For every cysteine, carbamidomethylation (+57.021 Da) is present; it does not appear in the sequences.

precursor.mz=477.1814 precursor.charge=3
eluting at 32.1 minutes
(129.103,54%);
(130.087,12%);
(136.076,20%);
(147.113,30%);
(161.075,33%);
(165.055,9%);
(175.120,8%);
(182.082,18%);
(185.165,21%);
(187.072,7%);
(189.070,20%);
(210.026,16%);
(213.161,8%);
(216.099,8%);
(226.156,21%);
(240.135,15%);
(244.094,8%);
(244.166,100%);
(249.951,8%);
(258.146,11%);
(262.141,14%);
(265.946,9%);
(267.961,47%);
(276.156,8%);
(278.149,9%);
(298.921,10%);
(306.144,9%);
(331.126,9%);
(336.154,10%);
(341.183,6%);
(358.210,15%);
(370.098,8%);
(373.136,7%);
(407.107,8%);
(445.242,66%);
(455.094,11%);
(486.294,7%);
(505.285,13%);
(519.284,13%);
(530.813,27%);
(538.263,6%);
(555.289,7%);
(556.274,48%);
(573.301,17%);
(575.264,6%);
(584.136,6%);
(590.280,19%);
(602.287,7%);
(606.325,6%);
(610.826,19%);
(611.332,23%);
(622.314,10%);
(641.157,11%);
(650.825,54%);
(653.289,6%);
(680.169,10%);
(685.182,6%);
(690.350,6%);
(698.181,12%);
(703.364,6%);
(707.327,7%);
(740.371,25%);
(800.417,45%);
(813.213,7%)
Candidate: GMGTVEGGDQSNPK with an iron(III) ion in place of three protons (+52.911 Da); the site is not settled - highly likely, 90%
From protein: Treacle protein (TCOF1, Q13428) | Protein positions: 1424-1437 | Species: Homo sapiens
Identified fragments:
y1: 147.11
y2: 244.17
y3: 358.21
y4: 445.24
y5: 573.30
b2: 189.07
b7: 685.18
y1-H2O: 129.10
y1-NH3: 130.09
y2-H2O: 226.16
y3-NH3: 341.18
y5-H2O: 555.29
y5-NH3: 556.27
y5-H2O 2+: 278.15
y6-NH3 2+: 336.15
a2: 161.08
int(GTV-H2O): 240.14
int(GTV): 258.15
int(DQS): 331.13

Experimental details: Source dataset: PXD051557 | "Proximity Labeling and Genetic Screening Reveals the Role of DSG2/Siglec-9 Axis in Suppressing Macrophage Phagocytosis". The sample was prepared from Homo sapiens. Sample conditions: strain: A375 melanoma cell line; material: cells; extract: streptavidin enrichment of biotinylated proteins. Cleaved with trypsin. Mass spectrometer Q Exactive, fragmentation HCD.